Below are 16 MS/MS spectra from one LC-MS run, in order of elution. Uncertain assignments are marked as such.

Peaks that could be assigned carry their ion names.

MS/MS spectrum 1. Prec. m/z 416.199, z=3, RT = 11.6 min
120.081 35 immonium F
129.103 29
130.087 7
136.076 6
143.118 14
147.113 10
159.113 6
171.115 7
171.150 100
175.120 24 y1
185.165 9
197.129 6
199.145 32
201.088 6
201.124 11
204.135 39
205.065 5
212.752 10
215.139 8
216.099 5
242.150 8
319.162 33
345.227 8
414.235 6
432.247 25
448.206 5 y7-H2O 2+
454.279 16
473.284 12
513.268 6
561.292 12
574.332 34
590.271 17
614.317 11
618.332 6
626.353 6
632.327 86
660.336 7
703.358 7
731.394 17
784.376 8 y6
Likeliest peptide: FSVETQNEHR (prob. 0.30) / HRLTC(+57.02)SQC(+57.02)GK (prob. 0.05)
More than one sequence is compatible with the scan.

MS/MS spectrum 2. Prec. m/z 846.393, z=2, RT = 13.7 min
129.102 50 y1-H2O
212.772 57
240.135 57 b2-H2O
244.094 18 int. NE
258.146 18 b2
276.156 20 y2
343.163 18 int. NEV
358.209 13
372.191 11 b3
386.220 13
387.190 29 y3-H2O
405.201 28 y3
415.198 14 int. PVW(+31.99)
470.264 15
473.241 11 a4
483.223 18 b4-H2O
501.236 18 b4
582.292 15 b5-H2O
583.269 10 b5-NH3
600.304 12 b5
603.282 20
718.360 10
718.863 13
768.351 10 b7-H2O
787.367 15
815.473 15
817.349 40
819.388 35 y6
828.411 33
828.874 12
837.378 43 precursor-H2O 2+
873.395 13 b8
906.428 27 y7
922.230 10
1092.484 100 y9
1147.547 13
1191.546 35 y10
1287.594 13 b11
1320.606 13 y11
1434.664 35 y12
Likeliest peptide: EKNEVGESPVW(+31.99)EEK (prob. 0.85)
Mods: dioxidation on W11
Theoretical neutral mass: 1690.7686 Da
Matched intensity: 70%
Cleavages seen: 8 of 13
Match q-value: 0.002
Protein: Regucalcin (rgn, Q6TLF6)
Order not fixed by the main ion series: E1-K2, G6-E7, P9-W11, E13-K14

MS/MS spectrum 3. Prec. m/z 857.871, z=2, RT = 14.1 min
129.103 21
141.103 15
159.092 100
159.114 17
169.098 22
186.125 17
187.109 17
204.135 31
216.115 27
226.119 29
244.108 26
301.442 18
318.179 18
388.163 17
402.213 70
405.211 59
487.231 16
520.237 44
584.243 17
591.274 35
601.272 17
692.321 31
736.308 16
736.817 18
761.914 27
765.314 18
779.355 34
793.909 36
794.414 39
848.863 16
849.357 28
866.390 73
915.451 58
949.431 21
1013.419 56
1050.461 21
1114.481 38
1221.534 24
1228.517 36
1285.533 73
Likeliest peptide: not identified

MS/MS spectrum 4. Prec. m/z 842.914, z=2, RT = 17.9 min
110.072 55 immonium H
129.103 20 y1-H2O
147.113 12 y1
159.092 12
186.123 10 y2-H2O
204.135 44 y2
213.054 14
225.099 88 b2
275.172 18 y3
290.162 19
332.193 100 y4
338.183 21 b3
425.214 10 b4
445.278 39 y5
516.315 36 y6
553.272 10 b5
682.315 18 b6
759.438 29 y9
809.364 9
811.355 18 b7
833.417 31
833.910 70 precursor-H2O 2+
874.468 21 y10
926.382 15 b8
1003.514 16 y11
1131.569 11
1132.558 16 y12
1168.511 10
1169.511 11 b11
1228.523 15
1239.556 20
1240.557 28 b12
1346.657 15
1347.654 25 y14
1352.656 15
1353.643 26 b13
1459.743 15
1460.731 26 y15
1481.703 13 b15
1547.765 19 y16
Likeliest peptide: HSLSQEEN(+0.98)GSVAIGAGK (prob. 0.99)
Mods: deamidation on N8
Theoretical neutral mass: 1683.8064 Da
Matched intensity: 81%
Cleavages seen: 14 of 16
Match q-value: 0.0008
Protein: pancreatic elastase II (ela2l, Q7SZ51)
Order not fixed by the main ion series: G9-V11

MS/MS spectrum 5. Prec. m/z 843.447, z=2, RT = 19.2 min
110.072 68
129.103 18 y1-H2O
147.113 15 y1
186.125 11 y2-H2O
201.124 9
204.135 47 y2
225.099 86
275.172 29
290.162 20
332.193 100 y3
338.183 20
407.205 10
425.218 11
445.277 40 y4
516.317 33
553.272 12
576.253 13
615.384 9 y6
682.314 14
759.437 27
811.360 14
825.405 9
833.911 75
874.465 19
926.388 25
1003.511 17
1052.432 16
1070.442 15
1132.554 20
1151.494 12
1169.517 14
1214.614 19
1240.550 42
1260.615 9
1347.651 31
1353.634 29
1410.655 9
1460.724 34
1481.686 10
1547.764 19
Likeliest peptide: TMLLPEAADQLGLQGK picked at isotope +1 (prob. 0.10) / SITAVAE(+57.02)VNEKPNTR (prob. 0.10) / SITAVAEVNE(+57.02)KPNTR (prob. 0.10) / SITAVAEVNEK(+57.02)PNTR (prob. 0.10)

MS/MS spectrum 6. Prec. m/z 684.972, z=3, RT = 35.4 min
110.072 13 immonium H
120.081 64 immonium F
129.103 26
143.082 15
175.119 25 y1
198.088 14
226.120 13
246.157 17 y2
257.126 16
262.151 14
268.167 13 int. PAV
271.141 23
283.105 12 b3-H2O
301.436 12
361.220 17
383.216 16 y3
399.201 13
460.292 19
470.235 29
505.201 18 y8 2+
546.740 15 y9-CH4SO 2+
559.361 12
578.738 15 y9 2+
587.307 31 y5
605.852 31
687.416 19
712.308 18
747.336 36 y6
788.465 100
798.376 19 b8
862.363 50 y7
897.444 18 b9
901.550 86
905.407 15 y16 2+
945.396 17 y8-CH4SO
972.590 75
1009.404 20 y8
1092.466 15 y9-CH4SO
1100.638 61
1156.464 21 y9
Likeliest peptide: (+27.99)-NTGSNKPAVFM(+15.99)DC(+57.02)GFHAR (prob. 0.85)
Mods: formylation on the N-terminus, oxidation on M11 and carbamidomethylation on C13
Theoretical neutral mass: 2051.8942 Da
Matched intensity: 42%
Cleavages seen: 10 of 17
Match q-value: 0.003
Protein: Carboxypeptidase B (cpb1, F1QJN9)
Order not fixed by the main ion series: N1-T2, G3-A8, G14-F15

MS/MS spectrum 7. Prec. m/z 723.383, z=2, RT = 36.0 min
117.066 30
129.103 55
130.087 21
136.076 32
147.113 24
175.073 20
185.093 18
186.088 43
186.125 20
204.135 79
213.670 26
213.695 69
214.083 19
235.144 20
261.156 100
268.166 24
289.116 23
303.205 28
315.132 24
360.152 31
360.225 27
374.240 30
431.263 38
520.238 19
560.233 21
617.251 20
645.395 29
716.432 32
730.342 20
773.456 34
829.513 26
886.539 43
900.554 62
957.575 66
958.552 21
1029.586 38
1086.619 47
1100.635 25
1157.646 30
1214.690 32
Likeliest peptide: none found

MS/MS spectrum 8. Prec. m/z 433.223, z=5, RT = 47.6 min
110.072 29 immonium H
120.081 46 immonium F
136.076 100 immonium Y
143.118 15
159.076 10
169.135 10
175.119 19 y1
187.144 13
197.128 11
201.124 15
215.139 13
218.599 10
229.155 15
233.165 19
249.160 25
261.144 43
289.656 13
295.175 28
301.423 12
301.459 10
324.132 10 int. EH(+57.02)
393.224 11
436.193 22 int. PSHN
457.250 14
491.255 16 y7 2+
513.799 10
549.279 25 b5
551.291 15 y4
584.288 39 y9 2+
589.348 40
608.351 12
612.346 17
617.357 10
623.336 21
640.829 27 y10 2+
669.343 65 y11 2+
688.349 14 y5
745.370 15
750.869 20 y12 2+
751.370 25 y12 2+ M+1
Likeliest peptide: LPSHNIYGLGEH(+57.02)VHQTFR (prob. 0.40) / LPSHNIYGLGEHVH(+57.02)QTFR (prob. 0.35)
These differ only in where the modification sits.

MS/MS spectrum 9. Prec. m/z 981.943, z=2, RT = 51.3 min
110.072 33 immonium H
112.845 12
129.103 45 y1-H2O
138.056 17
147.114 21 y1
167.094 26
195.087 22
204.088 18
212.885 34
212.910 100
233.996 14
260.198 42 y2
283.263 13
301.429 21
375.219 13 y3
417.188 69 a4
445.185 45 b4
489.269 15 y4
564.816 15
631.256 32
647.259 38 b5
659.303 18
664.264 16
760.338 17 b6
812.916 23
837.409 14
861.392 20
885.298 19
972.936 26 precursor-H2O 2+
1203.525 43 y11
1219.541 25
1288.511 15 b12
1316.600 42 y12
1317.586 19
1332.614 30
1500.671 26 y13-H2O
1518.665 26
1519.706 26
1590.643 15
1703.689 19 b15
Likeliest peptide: YSGHW(+15.99)LGDNGANWNDIK (prob. 0.60) / YSGHWLGDNGANW(+15.99)NDIK (prob. 0.10)
These differ only in where the modification sits.

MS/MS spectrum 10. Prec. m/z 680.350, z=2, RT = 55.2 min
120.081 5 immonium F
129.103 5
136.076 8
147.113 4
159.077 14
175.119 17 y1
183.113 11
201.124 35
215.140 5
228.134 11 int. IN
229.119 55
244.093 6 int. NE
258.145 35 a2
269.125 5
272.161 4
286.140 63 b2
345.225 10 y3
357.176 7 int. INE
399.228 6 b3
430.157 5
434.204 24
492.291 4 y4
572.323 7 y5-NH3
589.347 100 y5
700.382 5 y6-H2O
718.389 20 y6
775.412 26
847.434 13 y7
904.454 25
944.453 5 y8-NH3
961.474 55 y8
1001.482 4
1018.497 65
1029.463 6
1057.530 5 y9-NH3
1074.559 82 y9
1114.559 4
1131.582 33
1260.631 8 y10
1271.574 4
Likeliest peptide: VE(+57.02)INEEPFGIR (prob. 0.60) / (+57.02)-VEINEEPFGIR (prob. 0.10)
These differ only in where the modification sits.

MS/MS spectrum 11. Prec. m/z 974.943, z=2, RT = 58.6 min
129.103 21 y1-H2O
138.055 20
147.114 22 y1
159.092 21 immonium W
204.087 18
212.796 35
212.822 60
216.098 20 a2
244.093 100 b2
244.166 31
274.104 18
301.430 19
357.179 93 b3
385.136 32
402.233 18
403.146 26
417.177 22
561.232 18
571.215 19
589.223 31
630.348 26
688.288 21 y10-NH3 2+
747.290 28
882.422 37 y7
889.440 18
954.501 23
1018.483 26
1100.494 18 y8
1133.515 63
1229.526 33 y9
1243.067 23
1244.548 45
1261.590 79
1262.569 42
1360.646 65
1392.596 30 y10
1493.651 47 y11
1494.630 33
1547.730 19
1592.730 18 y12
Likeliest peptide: NELVTYEW(+31.99)NDETLYK (prob. 0.90)
Mods: dioxidation on W8
Theoretical neutral mass: 1947.8738 Da
Matched intensity: 36%
Cleavages seen: 8 of 14
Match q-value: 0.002
Protein: Chitinase, acidic.3 isoform X1 (chia.3, A0AC58GPZ0)
Order not fixed by the main ion series: N1-E2, N9-Y14

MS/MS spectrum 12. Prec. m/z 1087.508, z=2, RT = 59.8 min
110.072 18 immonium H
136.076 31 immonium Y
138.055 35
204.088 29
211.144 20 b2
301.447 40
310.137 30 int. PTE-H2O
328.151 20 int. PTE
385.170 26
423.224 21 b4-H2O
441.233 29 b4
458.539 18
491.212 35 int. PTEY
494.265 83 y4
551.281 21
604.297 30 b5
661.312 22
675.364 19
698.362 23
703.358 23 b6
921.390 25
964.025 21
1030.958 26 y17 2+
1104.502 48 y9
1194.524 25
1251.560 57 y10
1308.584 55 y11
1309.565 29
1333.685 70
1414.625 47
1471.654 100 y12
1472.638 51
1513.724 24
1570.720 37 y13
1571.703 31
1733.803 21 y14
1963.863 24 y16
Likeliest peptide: LPTEYVYGFGETEH(+57.02)PSYK (prob. 0.40) / LPTEYVYGFGETE(+57.02)HPSYK (prob. 0.15) / LPTEYVYGFGE(+57.02)TEHPSYK (prob. 0.15)
These differ only in where the modification sits.

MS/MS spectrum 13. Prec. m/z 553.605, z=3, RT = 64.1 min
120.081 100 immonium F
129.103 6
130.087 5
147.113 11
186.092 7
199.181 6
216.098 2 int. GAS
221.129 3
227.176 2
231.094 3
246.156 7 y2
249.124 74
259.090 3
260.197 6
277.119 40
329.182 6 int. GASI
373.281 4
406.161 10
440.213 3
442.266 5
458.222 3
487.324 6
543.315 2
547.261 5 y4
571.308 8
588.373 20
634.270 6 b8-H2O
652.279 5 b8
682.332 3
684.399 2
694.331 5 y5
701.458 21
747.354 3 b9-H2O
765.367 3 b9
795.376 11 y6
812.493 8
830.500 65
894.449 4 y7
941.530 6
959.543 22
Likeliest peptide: GH(+57.02)GAGGASIVTFWDAR (prob. 0.20) / (+57.02)-GHGAGGASIVTFWDAR (prob. 0.15)
These differ only in where the modification sits.

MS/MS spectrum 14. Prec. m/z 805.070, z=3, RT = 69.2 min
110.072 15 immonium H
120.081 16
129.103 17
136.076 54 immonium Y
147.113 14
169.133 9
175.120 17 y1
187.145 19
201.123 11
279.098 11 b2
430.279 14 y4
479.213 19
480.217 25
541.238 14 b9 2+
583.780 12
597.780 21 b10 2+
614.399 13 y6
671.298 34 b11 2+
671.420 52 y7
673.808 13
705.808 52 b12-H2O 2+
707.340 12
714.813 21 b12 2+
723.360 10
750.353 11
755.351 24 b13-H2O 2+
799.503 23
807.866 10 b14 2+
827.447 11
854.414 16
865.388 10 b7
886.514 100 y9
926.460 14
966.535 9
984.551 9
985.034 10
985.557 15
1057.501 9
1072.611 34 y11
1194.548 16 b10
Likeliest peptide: YDLAAH(+57.02)HSELM(+15.99)SVSQGAIAALR (prob. 0.35) / YDLAAHH(+57.02)SELM(+15.99)SVSQGAIAALR (prob. 0.35)
These differ only in where the modification sits.

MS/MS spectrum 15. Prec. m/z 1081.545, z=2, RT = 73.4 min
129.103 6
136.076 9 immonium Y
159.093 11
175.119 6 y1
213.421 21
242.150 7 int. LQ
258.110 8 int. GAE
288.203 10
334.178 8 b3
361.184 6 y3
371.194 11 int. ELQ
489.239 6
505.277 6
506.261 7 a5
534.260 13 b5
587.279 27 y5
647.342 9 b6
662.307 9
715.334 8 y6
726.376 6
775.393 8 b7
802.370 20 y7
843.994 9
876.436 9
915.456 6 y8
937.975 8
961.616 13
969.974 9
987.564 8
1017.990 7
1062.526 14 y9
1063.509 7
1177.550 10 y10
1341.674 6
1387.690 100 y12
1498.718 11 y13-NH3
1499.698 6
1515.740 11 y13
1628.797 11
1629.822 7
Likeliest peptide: LYGAELQPLDFISQPEAS(+27.99)R (prob. 0.85)
Mods: formylation on S18
Theoretical neutral mass: 2161.0691 Da
Matched intensity: 63%
Cleavages seen: 12 of 18
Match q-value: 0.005
Protein: Serpin B6 (serpinb1l3, Q7T309)
Order not fixed by the main ion series: L1-G3, A4-E5, P8-L9, P15-E16, A17-S18

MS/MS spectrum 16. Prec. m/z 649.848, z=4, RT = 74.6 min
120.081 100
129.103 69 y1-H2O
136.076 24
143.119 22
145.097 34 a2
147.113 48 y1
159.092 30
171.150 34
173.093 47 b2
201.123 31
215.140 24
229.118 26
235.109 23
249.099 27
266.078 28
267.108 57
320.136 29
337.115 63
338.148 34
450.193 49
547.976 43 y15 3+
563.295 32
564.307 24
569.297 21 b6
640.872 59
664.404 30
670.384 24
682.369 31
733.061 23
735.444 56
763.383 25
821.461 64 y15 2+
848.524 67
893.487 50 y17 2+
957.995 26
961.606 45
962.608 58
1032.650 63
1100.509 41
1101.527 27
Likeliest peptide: TAVEPALEGSPTAGS(+27.99)LKDVVEELKK (prob. 0.25) / TAVEPALEGSPT(+27.99)AGSLKDVVEELKK (prob. 0.05)
These differ only in where the modification sits.

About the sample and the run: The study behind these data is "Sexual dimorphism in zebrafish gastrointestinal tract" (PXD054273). organism=Danio rerio. Label-free proteomics of the zebrafish gastrointestinal tract to identify proteins underlying sexual dimorphism in digestion, absorption and drug metabolism. The sample: material: gastrointestinal tract. Protease for the digest: trypsin. These are HCD spectra acquired on Q Exactive HF.